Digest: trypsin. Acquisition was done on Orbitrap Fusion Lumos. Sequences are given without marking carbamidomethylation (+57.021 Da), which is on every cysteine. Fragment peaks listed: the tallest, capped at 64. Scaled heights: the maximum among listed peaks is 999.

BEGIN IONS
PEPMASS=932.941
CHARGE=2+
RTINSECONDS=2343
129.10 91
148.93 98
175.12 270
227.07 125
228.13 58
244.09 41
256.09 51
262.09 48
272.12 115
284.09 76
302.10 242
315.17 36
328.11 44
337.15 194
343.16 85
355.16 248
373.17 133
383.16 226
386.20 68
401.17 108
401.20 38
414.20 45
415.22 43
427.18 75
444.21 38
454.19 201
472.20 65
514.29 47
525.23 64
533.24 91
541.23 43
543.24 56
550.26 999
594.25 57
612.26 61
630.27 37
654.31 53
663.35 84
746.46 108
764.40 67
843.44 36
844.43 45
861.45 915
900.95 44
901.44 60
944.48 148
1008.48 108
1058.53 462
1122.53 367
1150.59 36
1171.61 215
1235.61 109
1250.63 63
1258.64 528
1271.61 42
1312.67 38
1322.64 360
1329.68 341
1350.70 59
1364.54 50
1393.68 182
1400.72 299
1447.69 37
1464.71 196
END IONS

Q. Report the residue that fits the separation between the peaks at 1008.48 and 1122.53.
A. Delta = 114.05; match: asparagine (N) (residue mass 114.04).

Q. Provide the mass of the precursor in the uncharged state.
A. (m/z − 1.00728) × 2 = 1863.867 Da.

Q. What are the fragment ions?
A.
y1+ 175.12
y4+ 550.26
y5+ 663.35
y6+ 764.40
y7+ 861.45
y8+ 1008.48
y9+ 1122.53
y10+ 1235.61
y11+ 1322.64
y12+ 1393.68
y13+ 1464.71
b3+ 302.10
b4+ 401.17
b5+ 472.20
b6+ 543.24
b7+ 630.27
y4-NH3+ 533.24
y7-H2O+ 843.44
y7-NH3+ 844.43
y8-CH4SO+ 944.48
y9-CH4SO+ 1058.53
y10-CH4SO+ 1171.61
y11-CH4SO+ 1258.64
y12-CH4SO+ 1329.68
y13-CH4SO+ 1400.72
y13-NH3+ 1447.69
b2-H2O+ 227.07
b3-H2O+ 284.09
b4-H2O+ 383.16
b5-H2O+ 454.19
b6-H2O+ 525.23
b7-H2O+ 612.26
a4+ 373.17
a5+ 444.21
p-CH4SO++ 900.95
IN internal 228.13
NM[Oxidation] internal 262.09
N[Deamidated]GV internal 272.12
SIN internal 315.17
N[Deamidated]GVA internal 343.16
ASIN internal 386.20
p-CH4SO++ iso1 901.44

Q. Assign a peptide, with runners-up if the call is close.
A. EN[Deamidated]GVAASINM[Oxidation]PTLPYDR (95%)

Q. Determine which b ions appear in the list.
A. b3, b4, b5, b6 and b7.

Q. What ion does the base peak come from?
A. m/z: 550.26 | Ion: y4+ | Description: the last 4 residues (PYDR), charge 1+

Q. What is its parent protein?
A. Lipocalin-like domain-containing protein (CTI18_00555, A0A2G8I8T2), residues 60 to 76.